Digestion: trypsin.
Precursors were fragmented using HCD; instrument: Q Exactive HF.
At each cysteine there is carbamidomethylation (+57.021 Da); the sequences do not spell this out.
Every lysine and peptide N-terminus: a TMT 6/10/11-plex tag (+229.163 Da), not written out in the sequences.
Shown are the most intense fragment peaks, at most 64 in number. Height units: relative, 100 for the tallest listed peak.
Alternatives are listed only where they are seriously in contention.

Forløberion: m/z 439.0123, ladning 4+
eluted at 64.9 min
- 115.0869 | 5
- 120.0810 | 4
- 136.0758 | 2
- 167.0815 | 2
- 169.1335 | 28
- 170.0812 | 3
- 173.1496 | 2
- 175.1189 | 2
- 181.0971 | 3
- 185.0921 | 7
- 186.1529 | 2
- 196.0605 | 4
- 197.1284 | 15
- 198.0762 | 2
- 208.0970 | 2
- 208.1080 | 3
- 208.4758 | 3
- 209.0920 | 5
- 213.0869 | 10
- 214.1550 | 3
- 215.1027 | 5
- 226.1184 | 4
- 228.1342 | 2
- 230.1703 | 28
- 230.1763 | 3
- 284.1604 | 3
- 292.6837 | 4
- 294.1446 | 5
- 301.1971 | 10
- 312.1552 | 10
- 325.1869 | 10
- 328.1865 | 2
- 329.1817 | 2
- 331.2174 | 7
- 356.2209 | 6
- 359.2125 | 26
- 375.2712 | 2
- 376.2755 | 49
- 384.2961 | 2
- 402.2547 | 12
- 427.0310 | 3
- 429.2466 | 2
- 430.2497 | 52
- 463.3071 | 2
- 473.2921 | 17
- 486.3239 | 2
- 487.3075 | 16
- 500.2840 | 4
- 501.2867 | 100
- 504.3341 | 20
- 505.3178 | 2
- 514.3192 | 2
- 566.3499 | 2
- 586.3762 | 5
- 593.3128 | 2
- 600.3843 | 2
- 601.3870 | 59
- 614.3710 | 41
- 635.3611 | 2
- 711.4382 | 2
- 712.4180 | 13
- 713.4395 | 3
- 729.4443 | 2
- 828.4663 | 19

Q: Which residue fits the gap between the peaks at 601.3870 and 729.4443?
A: Difference 128.0573, in line with glutamine (Q) (residue mass 128.0586).

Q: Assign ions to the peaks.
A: 376.2755 y1; 504.3341 y2; 601.3870 y3; 301.1971 y3^2; 729.4443 y4; 359.2125 b1; 430.2497 b2; 501.2867 b3; 614.3710 b4; 713.4395 b5; 828.4663 b6; 486.3239 y2-18; 487.3075 y2-17; 292.6837 y3-17^2; 711.4382 y4-18; 712.4180 y4-17; 331.2174 a1; 402.2547 a2; 473.2921 a3; 586.3762 a4; 169.1335 internal-PV-28; 185.0921 internal-DP-28; 197.1284 internal-PV; 213.0869 internal-DP; 215.1027 internal-VD; 226.1184 internal-QP; 228.1342 internal-VQ; 312.1552 internal-VDP; 325.1869 internal-PVQ; 328.1865 internal-IVD; 230.1703 cleaved tag

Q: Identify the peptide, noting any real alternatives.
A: EAAIVDPVQPQK
Posterior probability: 99%
Close rivals: -

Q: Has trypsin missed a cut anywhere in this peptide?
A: None present.

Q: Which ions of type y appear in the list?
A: y1, y2, y3 and y4.

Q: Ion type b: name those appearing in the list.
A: b1, b2, b3, b4, b5 and b6.

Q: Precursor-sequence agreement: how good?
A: Calculated m/z: 439.0120; error: +0.8 ppm.